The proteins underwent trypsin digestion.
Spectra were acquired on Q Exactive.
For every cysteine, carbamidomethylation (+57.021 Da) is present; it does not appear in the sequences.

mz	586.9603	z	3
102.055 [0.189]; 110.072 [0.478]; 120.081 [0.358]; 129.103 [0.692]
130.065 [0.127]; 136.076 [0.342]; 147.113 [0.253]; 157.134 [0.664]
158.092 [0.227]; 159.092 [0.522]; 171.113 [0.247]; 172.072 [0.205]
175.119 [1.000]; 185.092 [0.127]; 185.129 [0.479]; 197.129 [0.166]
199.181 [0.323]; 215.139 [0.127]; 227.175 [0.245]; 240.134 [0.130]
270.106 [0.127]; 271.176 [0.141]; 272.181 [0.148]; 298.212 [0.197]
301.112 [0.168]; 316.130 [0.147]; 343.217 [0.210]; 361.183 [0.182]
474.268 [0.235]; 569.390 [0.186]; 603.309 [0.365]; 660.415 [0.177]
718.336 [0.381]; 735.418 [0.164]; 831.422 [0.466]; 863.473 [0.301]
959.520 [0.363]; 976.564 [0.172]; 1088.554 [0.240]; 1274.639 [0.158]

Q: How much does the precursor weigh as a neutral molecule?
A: Neutral mass: 1757.859 Da; formula: (m/z − 1.00728) × 3.

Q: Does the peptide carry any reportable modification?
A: The answer is no.

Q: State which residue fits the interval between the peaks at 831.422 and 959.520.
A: The gap is 128.098, which matches lysine (K), residue mass 128.095.

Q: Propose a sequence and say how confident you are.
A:
1. IANGEWEKLDEIGER [firm, 99%]

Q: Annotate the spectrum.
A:
Imm-E 102.06
a2 157.13
y1-NH3 158.09
Imm-W 159.09
IG internal 171.11
NG internal 172.07
y1 175.12
b2 185.13
a3 271.18
NGE internal 301.11
EW internal 316.13
y3 361.18
y4 474.27
y5 603.31
y6 718.34
y7 831.42
y8 959.52
y9 1088.55
y10 1274.64

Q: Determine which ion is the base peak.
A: What appears at m/z 175.119 is y1, namely the last residue (R), charge 1+.